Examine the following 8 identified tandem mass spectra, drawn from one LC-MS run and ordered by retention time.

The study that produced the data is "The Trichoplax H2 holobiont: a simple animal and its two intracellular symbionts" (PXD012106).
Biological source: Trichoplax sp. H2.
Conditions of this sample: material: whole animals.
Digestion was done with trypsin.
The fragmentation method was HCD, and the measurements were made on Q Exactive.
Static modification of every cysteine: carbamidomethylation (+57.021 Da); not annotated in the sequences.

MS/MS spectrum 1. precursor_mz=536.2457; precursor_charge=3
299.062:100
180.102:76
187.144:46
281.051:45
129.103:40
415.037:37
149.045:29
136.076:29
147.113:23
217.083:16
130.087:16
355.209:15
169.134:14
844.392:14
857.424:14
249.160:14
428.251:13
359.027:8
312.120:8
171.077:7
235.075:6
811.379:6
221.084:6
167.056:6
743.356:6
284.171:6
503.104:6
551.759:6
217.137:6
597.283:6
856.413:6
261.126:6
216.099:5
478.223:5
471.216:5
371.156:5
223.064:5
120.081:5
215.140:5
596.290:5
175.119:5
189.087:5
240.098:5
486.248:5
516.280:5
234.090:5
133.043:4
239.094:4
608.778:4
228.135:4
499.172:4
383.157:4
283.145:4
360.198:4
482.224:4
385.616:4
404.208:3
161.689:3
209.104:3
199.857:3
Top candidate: IM[Oxidation]SEATNTEQMAHK
P(correct): 0.90
PTMs: oxidation on M2 | Theoretical neutral mass: 1605.7127 Da | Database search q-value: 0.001
Assignments: y1-18 at 129.103, y1-17 at 130.087, y1 at 147.113, b2 at 261.126, y2 at 284.171, y3 at 355.209, y4 at 486.248, y5-17 at 597.283, y6 at 743.356, y7 at 844.392

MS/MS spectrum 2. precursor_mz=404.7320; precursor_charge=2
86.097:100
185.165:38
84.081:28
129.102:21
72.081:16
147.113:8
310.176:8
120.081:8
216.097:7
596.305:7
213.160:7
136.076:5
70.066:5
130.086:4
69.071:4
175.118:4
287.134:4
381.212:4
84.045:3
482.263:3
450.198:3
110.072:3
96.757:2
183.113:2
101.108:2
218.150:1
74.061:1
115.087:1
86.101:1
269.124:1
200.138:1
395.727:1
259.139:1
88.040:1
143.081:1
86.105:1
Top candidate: IVNTAYK
P(correct): 0.99
PTMs: none | Theoretical neutral mass: 807.4491 Da | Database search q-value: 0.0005
Assignments: imm V at 72.081, imm T at 74.061, imm K-17 at 84.081, imm L/I at 86.097, imm K at 101.108, y1-18 at 129.102, y1-17 at 130.086, imm Y at 136.076, y1 at 147.113, a2 at 185.165, b2 at 213.160, internal NT at 216.097, internal NTA-18 at 269.124, internal NTA at 287.134, y2 at 310.176, y3 at 381.212, prec-18^2 at 395.727, internal NTAY at 450.198, y4 at 482.263, y5 at 596.305

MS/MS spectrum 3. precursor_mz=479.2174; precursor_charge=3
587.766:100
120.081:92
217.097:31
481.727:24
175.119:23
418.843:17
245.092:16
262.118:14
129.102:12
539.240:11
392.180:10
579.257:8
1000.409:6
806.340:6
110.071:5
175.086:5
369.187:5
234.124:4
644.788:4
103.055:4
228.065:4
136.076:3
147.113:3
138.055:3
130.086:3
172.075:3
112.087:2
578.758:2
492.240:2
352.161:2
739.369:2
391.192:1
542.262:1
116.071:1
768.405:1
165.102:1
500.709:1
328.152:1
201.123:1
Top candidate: FNPDRPGCTTDR
P(correct): 0.99
PTMs: only the fixed ones | Theoretical neutral mass: 1434.6310 Da | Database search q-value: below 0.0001
Assignments: imm R-17 at 112.087, imm F at 120.081, y1 at 175.119, a2 at 234.124, b2-17 at 245.092, b2 at 262.118, internal PDR at 369.187, y3 at 391.192, y10^3 at 392.180, y8^2 at 481.727, y4 at 492.240, y9^2 at 539.240, y10-18^2 at 578.758, y10-17^2 at 579.257, y10^2 at 587.766, y11^2 at 644.788, y7 at 806.340

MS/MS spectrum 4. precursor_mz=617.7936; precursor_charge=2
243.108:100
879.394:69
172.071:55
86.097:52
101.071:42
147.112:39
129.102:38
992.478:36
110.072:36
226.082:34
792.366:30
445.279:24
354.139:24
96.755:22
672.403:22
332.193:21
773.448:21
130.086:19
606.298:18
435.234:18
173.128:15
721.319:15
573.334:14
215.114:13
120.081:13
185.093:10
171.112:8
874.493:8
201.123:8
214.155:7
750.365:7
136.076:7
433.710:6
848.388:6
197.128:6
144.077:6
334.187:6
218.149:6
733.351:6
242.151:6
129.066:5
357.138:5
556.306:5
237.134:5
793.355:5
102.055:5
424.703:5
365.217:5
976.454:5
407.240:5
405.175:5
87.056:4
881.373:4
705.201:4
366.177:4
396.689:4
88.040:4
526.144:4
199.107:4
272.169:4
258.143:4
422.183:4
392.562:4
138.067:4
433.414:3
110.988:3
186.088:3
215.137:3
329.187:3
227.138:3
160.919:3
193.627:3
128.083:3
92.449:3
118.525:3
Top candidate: NGALSADYNGPR
P(correct): 0.99
PTMs: none | Theoretical neutral mass: 1233.5738 Da | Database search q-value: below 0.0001
Assignments: imm L/I at 86.097, a1 at 87.056, imm D at 88.040, internal GA-28 at 101.071, internal GA at 129.066, imm Y at 136.076, a2 at 144.077, b2 at 172.071, internal LS-28 at 173.128, internal LS at 201.123, a3 at 215.114, b3-17 at 226.082, internal GAL at 242.151, b3 at 243.108, y2 at 272.169, y3 at 329.187, y7^2 at 396.689, y5 at 606.298, y6 at 721.319, b8 at 792.366, y8 at 879.394, y9 at 992.478

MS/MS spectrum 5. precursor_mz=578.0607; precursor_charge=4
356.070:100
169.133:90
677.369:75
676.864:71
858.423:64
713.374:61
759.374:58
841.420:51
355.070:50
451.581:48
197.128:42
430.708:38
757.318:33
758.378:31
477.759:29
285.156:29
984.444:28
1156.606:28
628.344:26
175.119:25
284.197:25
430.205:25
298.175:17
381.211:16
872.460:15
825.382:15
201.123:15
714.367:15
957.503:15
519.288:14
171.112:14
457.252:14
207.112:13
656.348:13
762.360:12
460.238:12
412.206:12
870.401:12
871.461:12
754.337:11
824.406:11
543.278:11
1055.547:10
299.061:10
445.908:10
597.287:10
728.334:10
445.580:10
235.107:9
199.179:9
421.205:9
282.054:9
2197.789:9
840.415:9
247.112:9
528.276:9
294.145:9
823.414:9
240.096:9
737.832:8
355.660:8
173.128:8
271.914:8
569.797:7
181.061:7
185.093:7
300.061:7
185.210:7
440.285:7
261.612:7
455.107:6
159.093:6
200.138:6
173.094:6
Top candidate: VKDNNSSLVPVTTLQGHSGSIR
P(correct): 0.99
PTMs: none | Theoretical neutral mass: 2308.2135 Da | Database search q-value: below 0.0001
Assignments: y1 at 175.119, internal PVT at 298.175, y8-18^2 at 412.206, b8-17^2 at 421.205, y13^3 at 451.581, y9^2 at 477.759, y5 at 519.288, y10^2 at 528.276, y11-18^2 at 569.797, y12^2 at 628.344, y6 at 656.348, y13^2 at 676.864, y13^2+i at 677.369, y7 at 713.374, b7-17 at 728.334, y8-18 at 823.414, y8-17 at 824.406, b8-18 at 840.415, y8 at 841.420, b8 at 858.423, b9 at 957.503, y10 at 1055.547, y11 at 1156.606

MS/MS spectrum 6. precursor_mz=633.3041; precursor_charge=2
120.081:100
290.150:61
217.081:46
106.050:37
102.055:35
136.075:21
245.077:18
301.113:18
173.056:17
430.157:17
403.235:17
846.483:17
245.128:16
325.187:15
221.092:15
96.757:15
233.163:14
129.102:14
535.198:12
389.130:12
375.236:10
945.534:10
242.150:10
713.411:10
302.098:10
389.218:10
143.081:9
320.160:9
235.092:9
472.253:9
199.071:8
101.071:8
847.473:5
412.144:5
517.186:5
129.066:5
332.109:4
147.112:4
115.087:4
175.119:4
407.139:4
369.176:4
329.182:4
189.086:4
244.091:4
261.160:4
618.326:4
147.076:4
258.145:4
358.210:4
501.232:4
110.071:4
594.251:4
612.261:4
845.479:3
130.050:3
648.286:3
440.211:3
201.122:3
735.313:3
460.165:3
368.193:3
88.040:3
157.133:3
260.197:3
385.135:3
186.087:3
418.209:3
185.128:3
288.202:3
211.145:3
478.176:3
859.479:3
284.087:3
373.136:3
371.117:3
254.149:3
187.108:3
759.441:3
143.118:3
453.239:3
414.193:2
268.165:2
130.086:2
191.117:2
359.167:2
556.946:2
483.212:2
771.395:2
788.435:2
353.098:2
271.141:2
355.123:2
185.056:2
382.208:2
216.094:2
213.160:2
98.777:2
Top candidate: AAFLQSLGAGDES
P(correct): 0.99
PTMs: none | Theoretical neutral mass: 1264.5935 Da | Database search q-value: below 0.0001
Assignments: y1-18 at 88.040, imm Q at 101.071, imm E at 102.055, y1 at 106.050, a2 at 115.087, imm F at 120.081, internal GA at 129.066, b2 at 143.081, internal GD at 173.056, internal GAG at 186.087, internal SL at 201.122, y2-18 at 217.081, internal FL-28 at 233.163, y2 at 235.092, internal LQ at 242.150, internal AGD at 244.091, internal DE at 245.077, internal SLG at 258.145, internal FL at 261.160, internal GDE-18 at 284.087, b3 at 290.150, internal GAGD at 301.113, internal GDE at 302.098, internal LQS at 329.182, y3-18 at 332.109, internal AGDE at 373.136, a4 at 375.236, y4-18 at 389.130, internal FLQ at 389.218, b4 at 403.235, y4 at 407.139, y5-18 at 460.165, y5 at 478.176, y6-18 at 517.186, y6 at 535.198, b6 at 618.326, y7 at 648.286, y8 at 735.313, b8-17 at 771.395, b8 at 788.435, b9 at 859.479

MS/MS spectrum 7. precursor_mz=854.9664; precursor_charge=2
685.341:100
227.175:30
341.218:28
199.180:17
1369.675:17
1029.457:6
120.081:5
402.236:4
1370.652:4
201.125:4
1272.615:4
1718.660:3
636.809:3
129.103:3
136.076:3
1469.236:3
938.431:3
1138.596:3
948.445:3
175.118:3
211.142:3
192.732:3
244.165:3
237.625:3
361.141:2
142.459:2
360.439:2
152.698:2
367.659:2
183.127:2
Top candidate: LIIPPNLGYGDSGAPPK
P(correct): 0.90
PTMs: none | Theoretical neutral mass: 1707.9196 Da | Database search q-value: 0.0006
Assignments: y1-18 at 129.103, imm Y at 136.076, a2 at 199.180, internal IP at 211.142, b2 at 227.175, y2 at 244.165, y3 at 341.218, y13^2 at 636.809, y14^2 at 685.341, y10 at 948.445, y13 at 1272.615, y14 at 1369.675

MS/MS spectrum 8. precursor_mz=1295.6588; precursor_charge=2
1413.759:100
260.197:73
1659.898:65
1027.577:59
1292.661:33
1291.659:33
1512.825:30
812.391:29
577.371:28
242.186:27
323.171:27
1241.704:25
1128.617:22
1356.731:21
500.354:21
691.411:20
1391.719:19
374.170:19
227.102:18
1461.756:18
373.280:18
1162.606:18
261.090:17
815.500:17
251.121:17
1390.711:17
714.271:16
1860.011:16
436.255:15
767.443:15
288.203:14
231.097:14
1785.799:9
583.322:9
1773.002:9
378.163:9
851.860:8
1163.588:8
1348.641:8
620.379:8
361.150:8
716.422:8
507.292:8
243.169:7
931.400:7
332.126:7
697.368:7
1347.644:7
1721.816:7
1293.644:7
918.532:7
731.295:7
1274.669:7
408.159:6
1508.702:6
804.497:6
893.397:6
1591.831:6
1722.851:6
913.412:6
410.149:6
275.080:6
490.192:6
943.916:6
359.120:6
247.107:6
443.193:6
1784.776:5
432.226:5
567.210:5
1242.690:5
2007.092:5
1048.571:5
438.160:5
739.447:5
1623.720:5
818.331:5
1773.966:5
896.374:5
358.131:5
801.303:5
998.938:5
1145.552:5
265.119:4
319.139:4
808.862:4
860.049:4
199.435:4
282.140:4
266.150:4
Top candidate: DAGNPEFSIFVGDLTPDVTDLVLR
P(correct): 0.99
PTMs: none | Theoretical neutral mass: 2589.2962 Da | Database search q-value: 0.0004
Assignments: y2 at 288.203, b4 at 358.131, internal PEF at 374.170, b5-17 at 438.160, y4 at 500.354, b6-17 at 567.210, b7-17 at 714.271, y6 at 716.422, b7 at 731.295, b8-17 at 801.303, y7 at 815.500, b8 at 818.331, b9-18 at 913.412, b9 at 931.400, y9 at 1027.577, y10 at 1128.617, y11 at 1241.704, y12 at 1356.731, y13 at 1413.759, y14 at 1512.825, y15 at 1659.898, y16 at 1773.002, y17 at 1860.011, y18 at 2007.092